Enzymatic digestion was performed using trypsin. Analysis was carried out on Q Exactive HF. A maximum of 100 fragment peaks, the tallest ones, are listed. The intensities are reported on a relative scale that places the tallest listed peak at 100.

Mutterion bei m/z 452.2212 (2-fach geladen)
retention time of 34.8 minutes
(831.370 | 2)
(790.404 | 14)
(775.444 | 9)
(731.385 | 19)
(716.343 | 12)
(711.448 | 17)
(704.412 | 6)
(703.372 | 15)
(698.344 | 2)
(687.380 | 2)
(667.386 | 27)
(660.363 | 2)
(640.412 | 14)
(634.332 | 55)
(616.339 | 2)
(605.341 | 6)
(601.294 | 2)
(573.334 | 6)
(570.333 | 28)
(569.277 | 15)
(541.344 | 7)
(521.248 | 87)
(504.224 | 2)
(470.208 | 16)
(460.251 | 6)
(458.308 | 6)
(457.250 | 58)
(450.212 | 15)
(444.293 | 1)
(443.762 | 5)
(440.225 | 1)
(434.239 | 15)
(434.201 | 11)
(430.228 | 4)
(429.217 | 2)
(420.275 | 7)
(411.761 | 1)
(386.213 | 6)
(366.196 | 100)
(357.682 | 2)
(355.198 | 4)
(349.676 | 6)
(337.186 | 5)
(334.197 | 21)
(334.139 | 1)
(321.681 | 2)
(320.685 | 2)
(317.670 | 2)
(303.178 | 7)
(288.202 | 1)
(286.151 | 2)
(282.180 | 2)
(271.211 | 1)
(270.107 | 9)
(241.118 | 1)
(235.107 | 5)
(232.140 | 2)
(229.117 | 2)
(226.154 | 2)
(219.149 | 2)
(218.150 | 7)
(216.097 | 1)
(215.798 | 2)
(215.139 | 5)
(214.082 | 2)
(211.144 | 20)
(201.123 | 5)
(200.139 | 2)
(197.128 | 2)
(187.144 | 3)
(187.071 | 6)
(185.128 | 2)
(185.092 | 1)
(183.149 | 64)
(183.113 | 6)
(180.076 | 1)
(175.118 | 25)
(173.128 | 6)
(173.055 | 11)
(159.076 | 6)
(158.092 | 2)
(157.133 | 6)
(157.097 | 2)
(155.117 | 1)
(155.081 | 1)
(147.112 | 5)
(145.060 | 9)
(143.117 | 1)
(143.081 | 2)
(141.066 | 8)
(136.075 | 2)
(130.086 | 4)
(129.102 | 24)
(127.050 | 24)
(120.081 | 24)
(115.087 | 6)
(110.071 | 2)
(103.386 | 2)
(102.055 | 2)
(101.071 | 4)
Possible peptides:
1) GDPLAM[Oxidation]QR (prob. 99%)
Modifications: oxidation on M6
Calculated mass: 902.4280 Da
Error: -0.2 ppm
Intensity explained: 50%
Precursor neutral mass: 902.428 Da
Order not shown by the fragments: G1-D2
Ion assignments:
- 101.071: immonium Q
- 145.060: a2
- 158.092: y1-NH3
- 173.055: b2
- 175.118: y1
- 270.107: b3
- 282.180: internal PLA
- 286.151: y2-NH3
- 303.178: y2
- 317.670: y5^2
- 334.197: y6-CH4SO^2
- 357.682: y6-NH3^2
- 366.196: y6^2
- 386.213: y3-CH4SO
- 429.217: internal PLAM[Oxidation]
- 450.212: y3
- 457.250: y4-CH4SO
- 504.224: y4-NH3
- 521.248: y4
- 570.333: y5-CH4SO
- 634.332: y5
- 667.386: y6-CH4SO
- 731.385: y6